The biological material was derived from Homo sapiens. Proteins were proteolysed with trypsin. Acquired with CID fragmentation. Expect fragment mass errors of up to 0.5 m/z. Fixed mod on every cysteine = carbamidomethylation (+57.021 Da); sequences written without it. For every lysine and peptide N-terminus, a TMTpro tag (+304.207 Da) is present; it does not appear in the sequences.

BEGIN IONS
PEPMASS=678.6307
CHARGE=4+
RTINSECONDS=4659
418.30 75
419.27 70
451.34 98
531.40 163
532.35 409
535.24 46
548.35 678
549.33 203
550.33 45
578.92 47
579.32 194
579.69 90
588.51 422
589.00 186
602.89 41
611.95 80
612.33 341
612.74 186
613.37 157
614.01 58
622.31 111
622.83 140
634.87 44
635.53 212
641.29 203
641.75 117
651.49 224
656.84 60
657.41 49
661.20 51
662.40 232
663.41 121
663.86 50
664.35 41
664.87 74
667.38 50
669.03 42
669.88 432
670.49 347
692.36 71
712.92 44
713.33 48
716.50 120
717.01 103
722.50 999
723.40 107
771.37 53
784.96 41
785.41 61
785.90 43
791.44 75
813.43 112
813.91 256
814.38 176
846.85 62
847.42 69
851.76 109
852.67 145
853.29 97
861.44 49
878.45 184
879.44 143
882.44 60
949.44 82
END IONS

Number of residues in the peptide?
Residue count: 19.

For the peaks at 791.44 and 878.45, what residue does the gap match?
For a gap of 87.01, the match is serine (S), with residue mass 87.03.

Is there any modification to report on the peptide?
None.

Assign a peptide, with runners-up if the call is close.
RIPVQAVWAGWGHASENPK
Est. probability: 99%

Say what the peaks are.
y1+ 451.34 | y2+ 548.35 | y3+ 662.40 | y4+ 791.44 | y5+ 878.45 | y6+ 949.44 | b11++ 784.96 | b13+++ 588.51 | b14+++ 612.33 | b15+++ 641.29 | b17+++ 722.50 | y2-NH3+ 531.40 | b12++ or y12-H2O++ 813.43 | y2+ 13C 549.33

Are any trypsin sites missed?
Missed after R1; count 1.

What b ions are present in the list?
b11, b13, b14, b15 and b17.

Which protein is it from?
Acetyl-CoA carboxylase 1 (ACACA, Q13085), residues 199 to 217 (shared; other genes: 1).

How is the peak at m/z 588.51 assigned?
That peak, m/z 588.51, is b13+++: the first 13 residues (RIPVQAVWAGWGH), charge 3+.